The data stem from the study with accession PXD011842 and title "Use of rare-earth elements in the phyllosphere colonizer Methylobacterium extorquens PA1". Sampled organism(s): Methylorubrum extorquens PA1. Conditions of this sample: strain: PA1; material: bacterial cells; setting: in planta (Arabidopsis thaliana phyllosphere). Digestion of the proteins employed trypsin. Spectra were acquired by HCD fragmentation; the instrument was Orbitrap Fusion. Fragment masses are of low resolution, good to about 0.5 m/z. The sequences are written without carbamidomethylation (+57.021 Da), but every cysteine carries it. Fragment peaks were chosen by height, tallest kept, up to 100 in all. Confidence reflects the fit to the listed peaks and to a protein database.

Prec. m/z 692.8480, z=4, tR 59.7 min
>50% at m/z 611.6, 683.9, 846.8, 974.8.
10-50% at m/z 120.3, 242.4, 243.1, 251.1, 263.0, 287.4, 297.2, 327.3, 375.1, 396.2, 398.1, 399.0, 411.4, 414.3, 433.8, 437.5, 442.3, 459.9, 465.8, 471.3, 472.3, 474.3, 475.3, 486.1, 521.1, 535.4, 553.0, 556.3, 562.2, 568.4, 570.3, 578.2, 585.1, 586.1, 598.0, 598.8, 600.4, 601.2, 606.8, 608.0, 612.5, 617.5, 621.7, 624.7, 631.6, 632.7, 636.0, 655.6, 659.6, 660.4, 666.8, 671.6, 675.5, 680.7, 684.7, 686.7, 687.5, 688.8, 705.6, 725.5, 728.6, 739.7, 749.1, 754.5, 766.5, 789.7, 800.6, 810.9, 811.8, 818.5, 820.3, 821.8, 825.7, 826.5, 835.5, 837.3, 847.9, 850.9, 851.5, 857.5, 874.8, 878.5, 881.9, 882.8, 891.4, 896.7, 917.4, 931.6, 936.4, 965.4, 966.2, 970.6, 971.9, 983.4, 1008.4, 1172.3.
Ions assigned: 375.1 (y3), 474.3 (y4), 611.6 (y5), 612.5 (y5 M+1), 680.7 (b12^2), 705.6 (y14^2), 810.9 (b15^2), 818.5 (b7), 846.8 (b16^2), 881.9 (b17^2), 974.8 (b19^2)
Likeliest peptide: VTCADRDLHSGFFGGAAANPIHVLSR (prob. 0.99)
Theoretical neutral mass: 2767.3613 Da
Backbone bonds with an ion: 9 of 25
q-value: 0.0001
Order taken from the database: V1-D7, L8-F12, F13-G15, A18-N19, P20-I21, L24-R26